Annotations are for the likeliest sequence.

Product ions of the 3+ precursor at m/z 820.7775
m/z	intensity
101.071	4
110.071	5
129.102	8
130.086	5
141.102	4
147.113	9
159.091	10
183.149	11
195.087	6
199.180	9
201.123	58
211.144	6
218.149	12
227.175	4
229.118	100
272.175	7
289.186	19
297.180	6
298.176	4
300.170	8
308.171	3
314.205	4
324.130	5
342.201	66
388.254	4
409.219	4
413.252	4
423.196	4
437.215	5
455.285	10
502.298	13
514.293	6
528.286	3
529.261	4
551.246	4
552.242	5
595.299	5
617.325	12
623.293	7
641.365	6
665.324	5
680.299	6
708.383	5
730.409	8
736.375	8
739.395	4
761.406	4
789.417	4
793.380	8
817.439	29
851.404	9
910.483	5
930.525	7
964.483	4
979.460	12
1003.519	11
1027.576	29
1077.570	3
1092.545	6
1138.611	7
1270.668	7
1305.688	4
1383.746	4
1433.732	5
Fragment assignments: 101.071 [Imm-Q]; 110.071 [Imm-H]; 129.102 [y1-H2O]; 130.086 [y1-NH3]; 147.113 [y1]; 159.091 [Imm-W]; 183.149 [int. PL-CO]; 195.087 [int. GH]; 199.180 [int. LL-CO]; 201.123 [a2]; 211.144 [int. PL]; 218.149 [y2]; 227.175 [int. LL]; 229.118 [b2]; 272.175 [int. IW-CO]; 289.186 [y3]; 298.176 [int. PLS]; 300.170 [int. IW]; 308.171 [int. GHL]; 314.205 [a3]; 324.130 [int. EGH]; 342.201 [b3]; 388.254 [y4]; 413.252 [int. LIW]; 423.196 [int. GHLD]; 437.215 [int. LEGH]; 455.285 [b4]; 502.298 [y5]; 514.293 [y10(2+)]; 617.325 [y6]; 641.365 [b5]; 730.409 [y7]; 789.417 [y15(2+)]; 817.439 [y8]; 910.483 [y17(2+)]; 930.525 [y9]; 1003.519 [y18(2+)]; 1027.576 [y10]; 1077.570 [b9]; 1138.611 [y11-NH3]; 1270.668 [y12]; 1305.688 [b11]; 1383.746 [y13]; 1433.732 [b12]
Best candidate: DLLIWLEGHLDQPLSLDNVAAK (99%)
Elemental formula: C112H178N28O34; Bond coverage: 18 of 21; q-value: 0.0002; Stretches of unproven order: D1-L2, L6-E7, G8-H9

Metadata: Enzymatic digestion was performed using trypsin. MS2 spectra: HCD, acquired on Q Exactive HF.